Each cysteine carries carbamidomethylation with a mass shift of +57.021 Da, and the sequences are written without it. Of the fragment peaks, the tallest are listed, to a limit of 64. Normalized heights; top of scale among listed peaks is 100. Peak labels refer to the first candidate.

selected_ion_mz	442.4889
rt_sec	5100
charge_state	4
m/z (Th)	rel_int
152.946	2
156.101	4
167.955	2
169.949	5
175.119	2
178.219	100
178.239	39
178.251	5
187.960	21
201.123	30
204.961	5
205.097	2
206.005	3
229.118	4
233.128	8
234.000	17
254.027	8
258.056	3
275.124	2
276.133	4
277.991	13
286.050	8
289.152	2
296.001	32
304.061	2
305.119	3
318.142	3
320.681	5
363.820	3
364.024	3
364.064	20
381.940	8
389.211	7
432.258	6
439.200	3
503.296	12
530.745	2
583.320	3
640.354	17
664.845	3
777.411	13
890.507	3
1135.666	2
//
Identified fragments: 175.119 -> y1, 432.258 -> y4, 503.296 -> y5, 640.354 -> y6, 320.681 -> y6^2+, 777.411 -> y7, 389.211 -> y7^2+, 890.507 -> y8, 583.320 -> y11^2+, 664.845 -> y12^2+, 229.118 -> b2, 201.123 -> a2, 276.133 -> internal-GFA, 439.200 -> internal-YGFA
Candidates:
- DILPYGFAIHHAGLSR | 0.99
Mods: none; Precursor mass error: +0.1 ppm; Matched intensity: 26%; Bonds covered: 9 of 15; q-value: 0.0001; Observed mass: 1765.926 Da; Order not fixed by the main ion series: D1-I2, L3-P4, G6-A8, G13-S15

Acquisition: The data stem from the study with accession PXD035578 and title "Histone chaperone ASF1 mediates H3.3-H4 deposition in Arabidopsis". The sample originates from Arabidopsis thaliana. Sample details: strain: Col-0; method: IP-MS, 140 min gradient, Orbitrap. Protease: trypsin. The peptide ions were fragmented by HCD.